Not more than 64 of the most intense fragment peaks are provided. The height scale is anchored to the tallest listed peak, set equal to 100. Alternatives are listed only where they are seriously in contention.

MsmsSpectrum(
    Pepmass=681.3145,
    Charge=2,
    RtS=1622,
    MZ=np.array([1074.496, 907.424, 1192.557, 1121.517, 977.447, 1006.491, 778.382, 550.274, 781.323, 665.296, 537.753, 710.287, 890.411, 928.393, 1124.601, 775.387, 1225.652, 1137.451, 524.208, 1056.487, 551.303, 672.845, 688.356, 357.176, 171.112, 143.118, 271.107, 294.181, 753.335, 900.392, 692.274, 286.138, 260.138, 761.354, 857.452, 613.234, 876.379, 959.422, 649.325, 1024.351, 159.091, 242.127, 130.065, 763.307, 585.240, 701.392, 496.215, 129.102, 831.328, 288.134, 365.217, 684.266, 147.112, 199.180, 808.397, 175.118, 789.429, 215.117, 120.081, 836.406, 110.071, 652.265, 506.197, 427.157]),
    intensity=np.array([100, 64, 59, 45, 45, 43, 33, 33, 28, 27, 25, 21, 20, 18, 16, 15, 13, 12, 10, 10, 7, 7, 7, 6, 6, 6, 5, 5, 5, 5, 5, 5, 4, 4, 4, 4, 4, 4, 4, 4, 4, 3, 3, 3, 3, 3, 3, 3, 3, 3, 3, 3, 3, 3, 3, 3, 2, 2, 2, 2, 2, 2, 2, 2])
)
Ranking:
* WTPSDSHWAFK, 99%
Chemical formula: C65H84N16O17; Calculated mass: 1360.6200 Da; Matched intensity: 36%; Backbone bonds with an ion: 8 of 10; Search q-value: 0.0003; Source protein: 1,4-alpha-glucan branching enzyme (PPAR00522_LOCUS14959, A0A7S0YKA0); Position in protein: 265-275; Order not shown by the fragments: W1-T2, H7-W8
Peak assignments:
110.071,imm(H)
120.081,imm(F)
129.102,y1-H2O
147.112,y1
159.091,imm(W)
260.138,a2
286.138,internal-TPS
288.134,b2
294.181,y2
365.217,y3
427.157,internal-SDSH
524.208,internal-PSDSH
537.753,y9(2+)
688.356,y5
710.287,internal-PSDSHW
775.387,y6
890.411,y7
977.447,y8
1056.487,y9-H2O
1074.496,y9

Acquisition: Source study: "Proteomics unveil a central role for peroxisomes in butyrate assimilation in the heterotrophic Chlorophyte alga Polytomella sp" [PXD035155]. The sample was obtained from Polytomella sp. SAG 198.80. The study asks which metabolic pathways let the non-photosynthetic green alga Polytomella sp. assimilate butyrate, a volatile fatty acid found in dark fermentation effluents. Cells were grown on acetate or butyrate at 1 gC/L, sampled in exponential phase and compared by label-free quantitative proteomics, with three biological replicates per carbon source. Recorded for this sample: strain: SAG 198.80; material: cells; medium: HBP medium with butyrate (1 gC/L); time: exponential growth phase. Digest: trypsin. Mass spectrometer used: Q Exactive HF.